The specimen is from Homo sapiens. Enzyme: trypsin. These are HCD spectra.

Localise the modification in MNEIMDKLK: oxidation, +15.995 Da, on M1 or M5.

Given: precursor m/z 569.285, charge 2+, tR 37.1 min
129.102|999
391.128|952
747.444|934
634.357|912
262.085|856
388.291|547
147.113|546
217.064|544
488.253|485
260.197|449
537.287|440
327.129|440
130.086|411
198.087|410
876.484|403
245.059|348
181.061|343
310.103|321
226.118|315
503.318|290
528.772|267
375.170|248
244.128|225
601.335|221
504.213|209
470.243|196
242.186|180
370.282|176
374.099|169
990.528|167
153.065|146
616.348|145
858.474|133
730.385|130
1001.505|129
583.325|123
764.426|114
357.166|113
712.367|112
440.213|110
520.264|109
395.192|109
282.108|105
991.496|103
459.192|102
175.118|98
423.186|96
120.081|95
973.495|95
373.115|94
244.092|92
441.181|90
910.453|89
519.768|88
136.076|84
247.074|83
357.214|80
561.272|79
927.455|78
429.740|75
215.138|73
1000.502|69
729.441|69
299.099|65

The peptide is M(ox)NEIMDKLK; the site is M1. Take b3 at 391.128, y5 at 634.357 and y6 at 747.444: this evidence fits M1 and not M5.

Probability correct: 0.99
Fragment assignments: {"147.113": "y1", "260.197": "y2", "388.291": "y3", "503.318": "y4", "634.357": "y5", "747.444": "y6", "876.484": "y7", "990.528": "y8", "262.085": "b2", "391.128": "b3", "504.213": "b4", "129.102": "y1-H2O", "130.086": "y1-NH3", "242.186": "y2-H2O", "370.282": "y3-H2O", "616.348": "y5-H2O", "858.474": "y7-H2O", "429.740": "y7-H2O 2+", "973.495": "y8-NH3", "198.087": "b2-CH4SO", "245.059": "b2-NH3", "327.129": "b3-CH4SO", "373.115": "b3-H2O", "374.099": "b3-NH3", "440.213": "b4-CH4SO", "927.455": "b8-CH4SO", "537.287": "precursor-CH4SO 2+", "244.092": "int(NE)", "244.128": "int(DK)", "247.074": "int(MD)", "357.214": "int(DKL)", "375.170": "int(MDK)", "488.253": "int(IMDK)"}